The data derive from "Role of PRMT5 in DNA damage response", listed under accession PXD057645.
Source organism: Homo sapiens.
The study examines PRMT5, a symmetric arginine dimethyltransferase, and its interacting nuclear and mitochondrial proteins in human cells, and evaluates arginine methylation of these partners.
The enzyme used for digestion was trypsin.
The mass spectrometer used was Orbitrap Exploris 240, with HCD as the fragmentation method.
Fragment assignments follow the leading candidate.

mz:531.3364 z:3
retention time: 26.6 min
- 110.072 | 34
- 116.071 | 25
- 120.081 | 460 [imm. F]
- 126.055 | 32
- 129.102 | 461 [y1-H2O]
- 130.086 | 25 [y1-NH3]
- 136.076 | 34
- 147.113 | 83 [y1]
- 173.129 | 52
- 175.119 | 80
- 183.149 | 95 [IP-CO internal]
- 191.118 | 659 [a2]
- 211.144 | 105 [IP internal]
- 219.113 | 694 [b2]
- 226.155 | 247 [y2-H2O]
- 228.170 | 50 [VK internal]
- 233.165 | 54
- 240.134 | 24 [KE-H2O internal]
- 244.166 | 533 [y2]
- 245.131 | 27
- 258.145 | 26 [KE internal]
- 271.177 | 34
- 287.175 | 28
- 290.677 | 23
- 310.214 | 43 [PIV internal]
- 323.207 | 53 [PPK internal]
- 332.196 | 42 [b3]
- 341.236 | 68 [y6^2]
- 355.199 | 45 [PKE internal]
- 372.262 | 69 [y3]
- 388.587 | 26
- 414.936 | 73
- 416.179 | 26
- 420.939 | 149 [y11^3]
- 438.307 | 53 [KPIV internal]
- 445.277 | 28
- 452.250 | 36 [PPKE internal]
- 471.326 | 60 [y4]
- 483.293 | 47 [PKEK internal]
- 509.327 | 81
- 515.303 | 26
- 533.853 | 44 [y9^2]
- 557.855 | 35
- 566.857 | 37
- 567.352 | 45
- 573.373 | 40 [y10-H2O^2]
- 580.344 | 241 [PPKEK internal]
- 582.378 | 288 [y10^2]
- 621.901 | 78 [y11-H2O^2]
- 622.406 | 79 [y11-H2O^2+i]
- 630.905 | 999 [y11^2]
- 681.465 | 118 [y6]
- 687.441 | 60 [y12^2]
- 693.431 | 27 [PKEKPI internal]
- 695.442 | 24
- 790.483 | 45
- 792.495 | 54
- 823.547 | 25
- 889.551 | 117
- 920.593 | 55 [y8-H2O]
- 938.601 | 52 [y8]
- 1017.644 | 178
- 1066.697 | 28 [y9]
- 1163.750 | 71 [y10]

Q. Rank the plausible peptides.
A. AFIPPKEKPIVKPK
Reliability: 99%